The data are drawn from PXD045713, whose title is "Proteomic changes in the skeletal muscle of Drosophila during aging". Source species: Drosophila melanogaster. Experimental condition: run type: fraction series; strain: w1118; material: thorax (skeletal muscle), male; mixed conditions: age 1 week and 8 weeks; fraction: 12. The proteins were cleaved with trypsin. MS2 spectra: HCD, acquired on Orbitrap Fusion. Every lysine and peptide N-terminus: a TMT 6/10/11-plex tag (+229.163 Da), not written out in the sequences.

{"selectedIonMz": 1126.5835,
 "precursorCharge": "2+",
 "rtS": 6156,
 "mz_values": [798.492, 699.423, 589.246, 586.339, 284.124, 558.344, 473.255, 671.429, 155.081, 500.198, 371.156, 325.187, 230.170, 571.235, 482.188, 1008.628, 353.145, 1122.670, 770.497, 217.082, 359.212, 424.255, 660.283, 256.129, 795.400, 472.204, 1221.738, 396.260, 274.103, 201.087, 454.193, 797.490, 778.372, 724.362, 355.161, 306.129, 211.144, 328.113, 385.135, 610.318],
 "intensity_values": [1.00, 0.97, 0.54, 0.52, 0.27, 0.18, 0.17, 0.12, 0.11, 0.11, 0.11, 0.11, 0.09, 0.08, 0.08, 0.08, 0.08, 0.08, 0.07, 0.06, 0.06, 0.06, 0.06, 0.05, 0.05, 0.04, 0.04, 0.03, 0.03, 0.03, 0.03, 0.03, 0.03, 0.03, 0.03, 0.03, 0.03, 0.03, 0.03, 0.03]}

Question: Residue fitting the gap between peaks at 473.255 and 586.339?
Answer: The gap equals 113.084 and corresponds to leucine or isoleucine (L/I), which has a residue mass of 113.084.

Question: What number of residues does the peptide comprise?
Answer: Number of residues: 20.

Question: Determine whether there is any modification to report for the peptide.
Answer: No reportable modification.

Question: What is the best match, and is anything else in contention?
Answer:
1) ENLIVPINVGENAAPGESEA (confidence 0.99)

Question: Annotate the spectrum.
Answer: b5 798.49, b4 699.42, y6 589.25, b3 586.34, int PGE 284.12, a3 558.34, b2 473.26, a4 671.43, int PG 155.08, int PGESE 500.20, int PGES 371.16, int PIN 325.19, whole tag 230.17, y6-H2O 571.24, b7 1008.63, b8 1122.67, a5 770.50, int ES 217.08, b1 359.21, int VPIN 424.26, y7 660.28, b9 1221.74, int GES 274.10, y2-H2O 201.09, int APGE 355.16, y3 306.13, int PI 211.14, int PINVGE 610.32